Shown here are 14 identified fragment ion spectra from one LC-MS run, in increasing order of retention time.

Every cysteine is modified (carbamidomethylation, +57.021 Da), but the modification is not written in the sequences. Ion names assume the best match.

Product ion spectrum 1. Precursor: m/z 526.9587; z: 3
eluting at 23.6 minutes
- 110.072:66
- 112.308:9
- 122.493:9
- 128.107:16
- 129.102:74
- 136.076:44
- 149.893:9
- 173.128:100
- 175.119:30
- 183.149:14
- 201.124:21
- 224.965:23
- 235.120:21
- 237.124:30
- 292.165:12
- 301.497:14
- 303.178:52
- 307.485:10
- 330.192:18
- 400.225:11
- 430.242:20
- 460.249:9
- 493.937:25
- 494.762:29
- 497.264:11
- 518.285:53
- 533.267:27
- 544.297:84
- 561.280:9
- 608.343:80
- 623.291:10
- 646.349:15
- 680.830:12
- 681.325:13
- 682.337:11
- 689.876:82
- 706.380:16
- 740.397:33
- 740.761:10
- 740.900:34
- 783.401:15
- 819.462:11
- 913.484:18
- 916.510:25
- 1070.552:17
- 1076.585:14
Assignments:
- y1, 175.12
- y2, 303.18
- y7++, 430.24
- y8++, 494.76
- y9++, 544.30
- y10++, 608.34
- y11++, 689.88
- y12++, 740.40
- y12+++, 493.94
- b2, 201.12
- y9-NH3, 1070.55
- a2, 173.13
- int YK, 292.17
- imm. Y, 136.08
- y12++ M+1, 740.90
Peptide: VTYKVEATRVEQR (near certain, 99%)

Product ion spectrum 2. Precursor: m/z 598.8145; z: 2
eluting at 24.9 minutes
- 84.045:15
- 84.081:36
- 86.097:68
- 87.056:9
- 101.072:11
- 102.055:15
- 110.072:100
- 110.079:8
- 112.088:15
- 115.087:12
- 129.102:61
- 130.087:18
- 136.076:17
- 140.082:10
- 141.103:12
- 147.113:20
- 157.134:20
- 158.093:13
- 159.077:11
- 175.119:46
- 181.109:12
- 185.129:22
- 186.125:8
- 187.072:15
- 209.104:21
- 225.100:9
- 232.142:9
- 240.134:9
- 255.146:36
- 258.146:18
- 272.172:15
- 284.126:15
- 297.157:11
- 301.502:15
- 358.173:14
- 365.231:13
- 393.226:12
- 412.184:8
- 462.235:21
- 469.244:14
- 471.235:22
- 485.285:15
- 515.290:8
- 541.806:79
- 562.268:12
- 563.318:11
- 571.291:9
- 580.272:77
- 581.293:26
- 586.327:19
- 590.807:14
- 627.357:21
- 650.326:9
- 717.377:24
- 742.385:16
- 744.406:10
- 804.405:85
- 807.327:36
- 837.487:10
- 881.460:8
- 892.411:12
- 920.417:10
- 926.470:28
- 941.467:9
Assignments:
- y1, 175.12
- y2, 232.14
- y5, 485.29
- y6, 586.33
- y7, 717.38
- y8, 804.41
- y9, 941.47
- y9++, 471.24
- b2, 185.13
- b4, 393.23
- y1-NH3, 158.09
- y9-H2O++, 462.24
- a2, 157.13
- a4, 365.23
- imm. L/I, 86.10
- imm. H, 110.07
- imm. R-NH3, 112.09
Peptide: ALAHSMTGPVGR (near certain, 99%)

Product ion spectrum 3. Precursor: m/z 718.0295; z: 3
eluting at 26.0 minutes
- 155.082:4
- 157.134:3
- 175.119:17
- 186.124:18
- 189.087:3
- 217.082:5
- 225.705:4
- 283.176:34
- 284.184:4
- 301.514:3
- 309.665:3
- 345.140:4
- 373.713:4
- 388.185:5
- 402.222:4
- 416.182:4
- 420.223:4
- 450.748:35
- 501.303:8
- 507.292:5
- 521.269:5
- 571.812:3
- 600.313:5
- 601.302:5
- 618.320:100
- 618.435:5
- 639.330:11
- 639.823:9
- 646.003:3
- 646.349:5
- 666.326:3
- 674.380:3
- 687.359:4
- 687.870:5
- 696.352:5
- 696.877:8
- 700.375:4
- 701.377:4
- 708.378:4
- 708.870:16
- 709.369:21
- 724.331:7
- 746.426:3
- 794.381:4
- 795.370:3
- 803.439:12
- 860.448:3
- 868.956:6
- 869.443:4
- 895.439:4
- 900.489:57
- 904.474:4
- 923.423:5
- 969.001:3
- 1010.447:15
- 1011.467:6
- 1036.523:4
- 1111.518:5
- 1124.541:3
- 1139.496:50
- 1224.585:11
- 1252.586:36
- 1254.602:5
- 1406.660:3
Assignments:
- y1, 175.12
- y4, 420.22
- y5, 521.27
- y6, 618.32
- y6++, 309.67
- y7, 746.43
- y7++, 373.71
- y8, 803.44
- y8++, 402.22
- y9, 900.49
- y9++, 450.75
- y10++, 507.29
- y11++, 571.81
- y16++, 868.96
- y17++, 904.47
- y18+++, 646.00
- b2, 217.08
- b3, 345.14
- b4, 416.18
- b8, 895.44
- b9, 1010.45
- b10, 1139.50
- b11, 1252.59
- b13, 1406.66
- y6-H2O, 600.31
- y6-NH3, 601.30
- y16-NH3++, 860.45
- b12-H2O++, 666.33
- a2, 189.09
- a4, 388.19
- a11, 1224.59
- int PG, 155.08
- int GK, 186.12
- int PGK, 283.18
- int PRPEDE, 724.33
Peptide: TDQAPRPEDEIPGKPTSASR (near certain, 99%)

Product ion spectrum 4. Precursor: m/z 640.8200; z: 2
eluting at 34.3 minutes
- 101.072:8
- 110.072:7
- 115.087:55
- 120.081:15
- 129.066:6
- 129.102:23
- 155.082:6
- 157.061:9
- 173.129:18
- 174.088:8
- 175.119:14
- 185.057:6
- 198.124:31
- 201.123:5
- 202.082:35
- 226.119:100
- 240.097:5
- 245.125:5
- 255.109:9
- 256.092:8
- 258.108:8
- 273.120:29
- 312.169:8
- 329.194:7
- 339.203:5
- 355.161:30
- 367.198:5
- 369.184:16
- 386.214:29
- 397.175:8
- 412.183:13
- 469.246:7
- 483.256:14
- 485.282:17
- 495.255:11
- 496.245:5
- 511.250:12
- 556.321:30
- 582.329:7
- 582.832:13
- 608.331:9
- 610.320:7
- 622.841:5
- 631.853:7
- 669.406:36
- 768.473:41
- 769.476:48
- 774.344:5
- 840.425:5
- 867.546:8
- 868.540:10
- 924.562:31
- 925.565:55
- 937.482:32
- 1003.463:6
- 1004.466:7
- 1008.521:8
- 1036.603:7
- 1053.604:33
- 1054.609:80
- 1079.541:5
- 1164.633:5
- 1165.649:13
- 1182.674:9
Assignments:
- y3, 367.20
- y5, 495.26
- y6, 608.33
- y8, 840.43
- y9, 937.48
- y9++, 469.25
- y10, 1008.52
- y11, 1079.54
- b2, 202.08
- b3, 273.12
- y1-H2O, 129.10
- y10-NH3++, 496.25
- b2-NH3, 185.06
- b3-H2O, 255.11
- b3-NH3, 256.09
- a2, 174.09
- a3, 245.13
Peptide: NSAAPTMLGAGYK (near certain, 99%)

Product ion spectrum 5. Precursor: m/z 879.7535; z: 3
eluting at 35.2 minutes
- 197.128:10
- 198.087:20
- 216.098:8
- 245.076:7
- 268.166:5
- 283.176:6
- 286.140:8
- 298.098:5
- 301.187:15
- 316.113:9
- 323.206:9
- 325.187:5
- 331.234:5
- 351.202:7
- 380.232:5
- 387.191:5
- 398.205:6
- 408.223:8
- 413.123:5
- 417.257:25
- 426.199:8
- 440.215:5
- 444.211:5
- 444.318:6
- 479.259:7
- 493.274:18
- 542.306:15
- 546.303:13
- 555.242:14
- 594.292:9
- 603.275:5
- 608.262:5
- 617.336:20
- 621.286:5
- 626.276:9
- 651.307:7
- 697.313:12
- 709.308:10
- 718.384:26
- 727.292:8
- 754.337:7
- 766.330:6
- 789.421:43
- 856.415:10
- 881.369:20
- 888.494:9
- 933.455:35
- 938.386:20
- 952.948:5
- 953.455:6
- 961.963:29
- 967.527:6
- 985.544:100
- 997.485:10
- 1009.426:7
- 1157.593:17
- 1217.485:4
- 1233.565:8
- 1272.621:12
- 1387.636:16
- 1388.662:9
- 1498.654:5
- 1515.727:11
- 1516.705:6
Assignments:
- y4, 417.26
- y5, 546.30
- y6, 617.34
- y7, 718.38
- y8, 789.42
- y9, 888.49
- y10, 985.54
- y10++, 493.27
- y12, 1157.59
- y13, 1272.62
- y14, 1387.64
- y17++, 856.42
- y19++, 933.46
- y20++, 961.96
- y21++, 997.49
- b3, 216.10
- b5, 444.21
- y10-H2O, 967.53
- y20-H2O++, 952.95
- y20-NH3++, 953.46
- b3-H2O, 198.09
- b5-H2O, 426.20
- b6-H2O, 555.24
- b7-H2O, 626.28
- b8-H2O, 697.31
- b9-H2O, 754.34
- b14-NH3, 1233.57
- int PV, 197.13
- int DE, 245.08
- int PVA, 268.17
- int GLD, 286.14
- int DEA, 316.11
- int PVQ, 325.19
- int PGPV, 351.20
- int TGLD, 387.19
- int PVQD, 440.22
- int PGPVQ, 479.26
- int PGPVQD, 594.29
Peptide: GTGLDEAAGPGPVQDDGDPVATAEGGKR (near certain, 99%)

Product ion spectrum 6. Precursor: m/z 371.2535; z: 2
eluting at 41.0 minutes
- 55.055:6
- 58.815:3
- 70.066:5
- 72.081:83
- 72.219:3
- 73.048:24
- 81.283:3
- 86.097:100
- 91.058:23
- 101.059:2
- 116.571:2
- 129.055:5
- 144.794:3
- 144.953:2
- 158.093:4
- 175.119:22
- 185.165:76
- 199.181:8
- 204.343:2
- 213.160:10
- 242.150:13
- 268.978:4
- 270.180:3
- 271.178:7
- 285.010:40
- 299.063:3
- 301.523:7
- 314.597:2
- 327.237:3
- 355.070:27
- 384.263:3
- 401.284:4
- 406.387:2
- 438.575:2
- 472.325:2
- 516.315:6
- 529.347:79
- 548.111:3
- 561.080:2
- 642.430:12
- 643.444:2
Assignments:
- y1, 175.12
- y3, 401.28
- y4, 472.33
- y5, 529.35
- y6, 642.43
- b2, 213.16
- b3, 270.18
- y1-NH3, 158.09
- y2-NH3, 271.18
- y3-NH3, 384.26
- a2, 185.17
- int LGA, 242.15
- imm. V, 72.08
- imm. L/I, 86.10
Peptide: VLGALLR (near certain, 98%)

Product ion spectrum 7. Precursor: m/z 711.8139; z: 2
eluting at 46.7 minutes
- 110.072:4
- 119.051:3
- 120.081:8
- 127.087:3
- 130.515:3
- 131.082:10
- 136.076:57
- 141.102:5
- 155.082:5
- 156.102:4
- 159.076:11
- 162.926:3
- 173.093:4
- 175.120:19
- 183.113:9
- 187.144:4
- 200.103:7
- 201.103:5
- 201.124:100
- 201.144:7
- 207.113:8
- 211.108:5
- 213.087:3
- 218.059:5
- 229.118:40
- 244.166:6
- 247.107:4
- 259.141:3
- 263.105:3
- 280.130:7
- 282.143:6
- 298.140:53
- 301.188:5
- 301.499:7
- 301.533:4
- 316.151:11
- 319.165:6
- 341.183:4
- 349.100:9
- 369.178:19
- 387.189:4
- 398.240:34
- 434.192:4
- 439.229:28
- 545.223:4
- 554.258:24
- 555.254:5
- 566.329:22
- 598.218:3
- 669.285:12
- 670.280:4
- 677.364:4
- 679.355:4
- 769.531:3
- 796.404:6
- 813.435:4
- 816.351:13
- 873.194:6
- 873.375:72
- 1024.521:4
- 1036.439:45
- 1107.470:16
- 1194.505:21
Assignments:
- y1, 175.12
- y3, 439.23
- y4, 554.26
- y5, 669.29
- y6, 816.35
- y7, 873.38
- y8, 1036.44
- y9, 1107.47
- y10, 1194.51
- b2, 229.12
- b3, 316.15
- b4, 387.19
- y2-NH3, 259.14
- b2-H2O, 211.11
- b3-H2O, 298.14
- b4-H2O, 369.18
- a2, 201.12
- int SA-CO, 131.08
- int SA, 159.08
- int FD, 263.11
- imm. F, 120.08
- imm. Y, 136.08
Peptide: DLSAYGFDDYTR (near certain, 99%)

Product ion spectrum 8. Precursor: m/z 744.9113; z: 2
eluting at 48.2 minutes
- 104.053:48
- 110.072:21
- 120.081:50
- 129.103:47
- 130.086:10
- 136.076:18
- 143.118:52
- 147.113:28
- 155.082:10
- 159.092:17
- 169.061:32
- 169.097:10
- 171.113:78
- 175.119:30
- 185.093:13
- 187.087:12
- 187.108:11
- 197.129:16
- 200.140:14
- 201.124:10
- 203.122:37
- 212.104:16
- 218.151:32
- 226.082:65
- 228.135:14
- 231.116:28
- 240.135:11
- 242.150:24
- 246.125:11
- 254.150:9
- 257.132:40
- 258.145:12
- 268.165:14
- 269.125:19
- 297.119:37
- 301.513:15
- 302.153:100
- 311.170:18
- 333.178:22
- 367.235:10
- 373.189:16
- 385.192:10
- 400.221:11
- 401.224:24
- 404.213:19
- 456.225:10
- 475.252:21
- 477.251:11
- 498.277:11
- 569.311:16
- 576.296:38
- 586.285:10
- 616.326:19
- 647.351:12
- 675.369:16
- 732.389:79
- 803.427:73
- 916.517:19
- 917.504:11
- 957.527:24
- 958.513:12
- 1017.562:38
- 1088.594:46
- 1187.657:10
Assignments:
- y1, 147.11
- y2, 218.15
- y3, 333.18
- y4, 404.21
- y5, 475.25
- y6, 576.30
- y7, 675.37
- y8, 732.39
- y9, 803.43
- y10, 916.52
- y11, 1017.56
- y12, 1088.59
- y13, 1187.66
- b2, 171.11
- b3, 302.15
- b4, 401.22
- y1-H2O, 129.10
- y1-NH3, 130.09
- y2-H2O, 200.14
- y2-NH3, 201.12
- a2, 143.12
- int VM-CO, 203.12
- int AGV, 228.14
- int VM, 231.12
- int GVT-H2O, 240.14
- int LAG, 242.15
- int GVT, 258.15
- imm. M, 104.05
Peptide: AVMVATLAGVTAADAK (near certain, 99%)

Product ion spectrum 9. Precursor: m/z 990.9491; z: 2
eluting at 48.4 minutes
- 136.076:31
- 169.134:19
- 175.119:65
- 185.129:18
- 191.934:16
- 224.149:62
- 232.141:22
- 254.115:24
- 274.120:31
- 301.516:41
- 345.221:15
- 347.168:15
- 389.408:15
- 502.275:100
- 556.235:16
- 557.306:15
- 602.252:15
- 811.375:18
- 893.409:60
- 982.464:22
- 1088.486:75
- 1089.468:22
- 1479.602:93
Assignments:
- y1, 175.12
- y4, 502.28
- y7, 893.41
- b2, 274.12
- b8, 1088.49
- b11, 1479.60
Peptide: SWLWRDEDEFDQAQR (very likely, 90%)

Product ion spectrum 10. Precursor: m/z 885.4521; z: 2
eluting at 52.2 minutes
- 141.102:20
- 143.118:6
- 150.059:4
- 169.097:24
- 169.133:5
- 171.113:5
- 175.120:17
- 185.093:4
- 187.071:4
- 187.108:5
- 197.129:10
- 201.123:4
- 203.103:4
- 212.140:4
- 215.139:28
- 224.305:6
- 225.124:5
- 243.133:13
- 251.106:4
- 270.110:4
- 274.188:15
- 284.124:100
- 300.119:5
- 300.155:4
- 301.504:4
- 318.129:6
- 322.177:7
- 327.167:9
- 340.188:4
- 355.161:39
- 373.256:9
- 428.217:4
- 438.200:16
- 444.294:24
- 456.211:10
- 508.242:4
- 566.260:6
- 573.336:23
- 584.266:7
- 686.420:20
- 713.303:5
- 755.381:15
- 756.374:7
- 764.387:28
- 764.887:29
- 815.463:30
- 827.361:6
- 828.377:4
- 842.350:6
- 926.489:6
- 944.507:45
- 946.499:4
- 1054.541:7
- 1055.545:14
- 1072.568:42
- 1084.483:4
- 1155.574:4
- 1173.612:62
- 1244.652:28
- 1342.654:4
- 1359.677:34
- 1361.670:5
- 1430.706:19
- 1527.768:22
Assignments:
- y1, 175.12
- y2, 274.19
- y3, 373.26
- y4, 444.29
- y5, 573.34
- y6, 686.42
- y7, 815.46
- y8, 944.51
- y9, 1072.57
- y10, 1173.61
- y11, 1244.65
- y12, 1359.68
- y13, 1430.71
- y14, 1527.77
- y14++, 764.39
- b2, 243.13
- b3, 340.19
- b10, 1084.48
- y8-H2O, 926.49
- y9-NH3, 1055.55
- y12-NH3, 1342.65
- y14-H2O++, 755.38
- b2-H2O, 225.12
- b3-H2O, 322.18
- b5-H2O, 508.24
- a2, 215.14
- int PA-CO, 141.10
- int AV-CO, 143.12
- int PA, 169.10
- int AV, 171.11
- int AD, 187.07
- int PAD, 284.12
- int EAV, 300.16
- int PADA, 355.16
- int PADAT, 456.21
- int PADATQ, 584.27
- y14++ M+1, 764.89
Peptide: ELPADATQEEIEAVVR (near certain, 99%)

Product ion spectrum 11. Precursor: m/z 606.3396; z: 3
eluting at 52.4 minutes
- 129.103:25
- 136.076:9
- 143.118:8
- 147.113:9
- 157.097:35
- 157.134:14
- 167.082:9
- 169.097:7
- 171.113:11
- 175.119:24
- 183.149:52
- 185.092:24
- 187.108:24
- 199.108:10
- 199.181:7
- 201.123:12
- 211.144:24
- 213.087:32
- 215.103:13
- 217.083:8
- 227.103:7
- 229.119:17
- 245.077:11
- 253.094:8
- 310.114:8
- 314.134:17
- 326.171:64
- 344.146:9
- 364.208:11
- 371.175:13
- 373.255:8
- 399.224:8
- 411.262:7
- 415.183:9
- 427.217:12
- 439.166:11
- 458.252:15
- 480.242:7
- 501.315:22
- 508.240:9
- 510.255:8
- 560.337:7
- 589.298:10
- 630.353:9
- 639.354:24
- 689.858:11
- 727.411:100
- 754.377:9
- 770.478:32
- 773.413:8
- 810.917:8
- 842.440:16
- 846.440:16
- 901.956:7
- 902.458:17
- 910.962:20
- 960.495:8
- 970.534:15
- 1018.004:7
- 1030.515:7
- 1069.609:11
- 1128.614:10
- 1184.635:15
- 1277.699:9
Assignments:
- y1, 147.11
- y6, 560.34
- y8, 770.48
- y12, 1277.70
- y12++, 639.35
- b2, 199.11
- b3, 314.13
- b4, 427.22
- y1-H2O, 129.10
- y4-NH3++, 187.11
- y12-H2O++, 630.35
- a2, 171.11
- a4, 399.22
Peptide: TPDLIPLCHPLAVSGVK (very likely, 90%)

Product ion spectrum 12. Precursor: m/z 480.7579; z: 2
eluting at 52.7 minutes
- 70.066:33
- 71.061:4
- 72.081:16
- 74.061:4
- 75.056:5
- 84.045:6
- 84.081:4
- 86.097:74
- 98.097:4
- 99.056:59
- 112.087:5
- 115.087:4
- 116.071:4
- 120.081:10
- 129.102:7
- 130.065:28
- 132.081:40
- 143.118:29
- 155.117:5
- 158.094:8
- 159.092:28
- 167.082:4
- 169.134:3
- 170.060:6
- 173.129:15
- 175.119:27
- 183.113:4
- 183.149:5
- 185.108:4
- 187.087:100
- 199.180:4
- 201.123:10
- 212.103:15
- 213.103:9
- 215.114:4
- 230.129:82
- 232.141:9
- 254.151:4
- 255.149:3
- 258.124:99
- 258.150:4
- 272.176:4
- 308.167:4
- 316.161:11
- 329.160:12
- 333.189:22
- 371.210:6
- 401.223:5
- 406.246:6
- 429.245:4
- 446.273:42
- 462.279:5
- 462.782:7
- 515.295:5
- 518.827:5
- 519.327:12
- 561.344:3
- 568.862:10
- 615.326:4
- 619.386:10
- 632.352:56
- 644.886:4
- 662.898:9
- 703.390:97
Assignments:
- y1, 175.12
- y2, 232.14
- y3, 333.19
- y4, 446.27
- y5, 632.35
- y6, 703.39
- b2, 258.12
- b3, 329.16
- y1-NH3, 158.09
- y2-NH3, 215.11
- y3-NH3, 316.16
- y4-NH3, 429.25
- y5-NH3, 615.33
- y5-NH3++, 308.17
- a2, 230.13
- int AWL, 371.21
- imm. T, 74.06
- imm. L/I, 86.10
- imm. R-NH3, 112.09
- imm. W, 159.09
Peptide: AWAWLTGR (near certain, 99%)

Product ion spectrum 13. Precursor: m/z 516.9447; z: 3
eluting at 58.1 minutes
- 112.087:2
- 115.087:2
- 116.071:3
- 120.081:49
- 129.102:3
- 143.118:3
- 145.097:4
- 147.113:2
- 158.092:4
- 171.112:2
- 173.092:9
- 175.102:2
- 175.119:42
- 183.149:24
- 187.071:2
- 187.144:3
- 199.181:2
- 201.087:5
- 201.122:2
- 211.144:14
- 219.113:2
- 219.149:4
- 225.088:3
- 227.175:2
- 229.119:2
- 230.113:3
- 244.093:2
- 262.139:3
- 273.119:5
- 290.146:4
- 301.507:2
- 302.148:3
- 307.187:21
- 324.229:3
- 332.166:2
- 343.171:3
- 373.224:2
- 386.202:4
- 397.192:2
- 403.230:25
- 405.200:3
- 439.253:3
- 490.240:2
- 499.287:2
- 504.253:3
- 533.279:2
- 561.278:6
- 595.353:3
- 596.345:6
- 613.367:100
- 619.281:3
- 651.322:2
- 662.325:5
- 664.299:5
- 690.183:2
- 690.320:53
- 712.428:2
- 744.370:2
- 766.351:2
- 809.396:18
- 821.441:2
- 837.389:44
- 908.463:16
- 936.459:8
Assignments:
- y1, 175.12
- y2, 290.15
- y3, 403.23
- y5, 613.37
- y5++, 307.19
- b2, 187.07
- b3, 343.17
- b4, 490.24
- b5, 561.28
- b6, 690.32
- b7, 837.39
- b8, 936.46
- y1-NH3, 158.09
- y2-NH3, 273.12
- y3-NH3, 386.20
- y4-NH3, 499.29
- y5-H2O, 595.35
- y5-NH3, 596.35
- a5, 533.28
- a6, 662.33
- a7, 809.40
- a8, 908.46
- int AE-CO, 173.09
- int PL-CO, 183.15
- int LL-CO, 199.18
- int AE, 201.09
- int LD-CO, 201.12
- int PL, 211.14
- int FA, 219.11
- int LL, 227.18
- int LD, 229.12
- int PLL, 324.23
- int PLLD, 439.25
- int RFAE, 504.25
- imm. R-NH3, 112.09
- imm. F, 120.08
Peptide: ADRFAEFVPLLDR (near certain, 99%)

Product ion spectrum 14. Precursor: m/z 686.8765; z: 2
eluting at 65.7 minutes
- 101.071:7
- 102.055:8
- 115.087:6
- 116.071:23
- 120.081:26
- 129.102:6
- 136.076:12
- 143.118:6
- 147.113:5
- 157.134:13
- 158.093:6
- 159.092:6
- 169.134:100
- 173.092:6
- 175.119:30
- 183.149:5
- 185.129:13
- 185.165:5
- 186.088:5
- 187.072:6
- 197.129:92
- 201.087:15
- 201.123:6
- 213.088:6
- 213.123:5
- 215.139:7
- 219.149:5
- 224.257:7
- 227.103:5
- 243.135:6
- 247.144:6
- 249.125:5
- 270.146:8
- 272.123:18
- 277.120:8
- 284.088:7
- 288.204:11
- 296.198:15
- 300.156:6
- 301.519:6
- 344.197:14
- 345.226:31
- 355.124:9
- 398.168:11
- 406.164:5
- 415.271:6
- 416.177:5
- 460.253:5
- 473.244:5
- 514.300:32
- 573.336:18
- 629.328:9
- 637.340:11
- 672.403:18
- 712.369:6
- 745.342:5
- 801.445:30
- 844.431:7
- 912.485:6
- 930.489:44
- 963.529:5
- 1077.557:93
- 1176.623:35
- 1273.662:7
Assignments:
- y1, 175.12
- y3, 345.23
- y4, 460.25
- y5, 573.34
- y6, 672.40
- y7, 801.45
- y8, 930.49
- y9, 1077.56
- y10, 1176.62
- y11++, 637.34
- b2, 197.13
- b3, 296.20
- y1-NH3, 158.09
- y8-H2O, 912.49
- a2, 169.13
- int DA, 187.07
- int VF-CO, 219.15
- int VF, 247.14
- int FE-CO, 249.13
- int FE, 277.12
- int LDA, 300.16
- int PVF, 344.20
- imm. E, 102.06
- imm. F, 120.08
Peptide: VPVFEEVLDAVR (near certain, 99%)

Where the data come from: Sample organism: Streptomyces peucetius subsp. caesius. Proteins were digested with trypsin. The spectra come from Q Exactive HF, and fragmentation was by HCD.